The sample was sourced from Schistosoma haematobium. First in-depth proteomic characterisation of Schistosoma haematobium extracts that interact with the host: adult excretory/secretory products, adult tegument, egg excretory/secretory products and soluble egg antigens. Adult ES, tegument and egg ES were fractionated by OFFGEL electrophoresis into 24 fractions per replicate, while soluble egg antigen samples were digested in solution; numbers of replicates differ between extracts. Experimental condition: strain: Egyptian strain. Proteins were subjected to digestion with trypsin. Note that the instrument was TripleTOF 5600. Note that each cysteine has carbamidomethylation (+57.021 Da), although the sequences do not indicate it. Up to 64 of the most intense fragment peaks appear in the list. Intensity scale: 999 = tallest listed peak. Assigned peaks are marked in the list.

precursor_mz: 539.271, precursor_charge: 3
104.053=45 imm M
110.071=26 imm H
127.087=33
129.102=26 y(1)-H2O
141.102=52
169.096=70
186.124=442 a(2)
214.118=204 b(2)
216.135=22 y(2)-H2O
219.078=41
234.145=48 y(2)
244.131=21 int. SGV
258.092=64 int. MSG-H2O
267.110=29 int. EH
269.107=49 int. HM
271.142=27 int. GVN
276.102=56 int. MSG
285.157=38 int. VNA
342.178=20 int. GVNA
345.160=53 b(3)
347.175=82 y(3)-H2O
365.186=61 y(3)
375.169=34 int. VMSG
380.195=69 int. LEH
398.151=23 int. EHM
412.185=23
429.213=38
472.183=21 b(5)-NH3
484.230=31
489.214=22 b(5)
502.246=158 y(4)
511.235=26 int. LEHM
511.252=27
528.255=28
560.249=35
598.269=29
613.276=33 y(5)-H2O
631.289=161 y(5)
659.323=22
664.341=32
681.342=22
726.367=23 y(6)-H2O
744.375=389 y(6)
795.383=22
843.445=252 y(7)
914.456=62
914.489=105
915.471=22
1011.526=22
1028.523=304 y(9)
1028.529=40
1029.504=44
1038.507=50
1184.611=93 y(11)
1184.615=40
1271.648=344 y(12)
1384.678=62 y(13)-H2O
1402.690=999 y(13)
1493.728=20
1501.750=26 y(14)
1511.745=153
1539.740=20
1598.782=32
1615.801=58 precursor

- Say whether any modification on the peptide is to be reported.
  No modification to report.

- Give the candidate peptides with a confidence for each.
  NVMSGVNAVLEHMSK
Posterior probability: 0.99

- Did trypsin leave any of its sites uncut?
  Zero missed sites.

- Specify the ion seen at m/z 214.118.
  m/z 214.118 is labelled b(2), which refers to the first 2 residues (NV), charge 1+.

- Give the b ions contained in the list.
  b2, b3 and b5.

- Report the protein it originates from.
  Glucose-6-phosphate isomerase (MS3_00010312, A0A922LMY1), residues 92 to 106.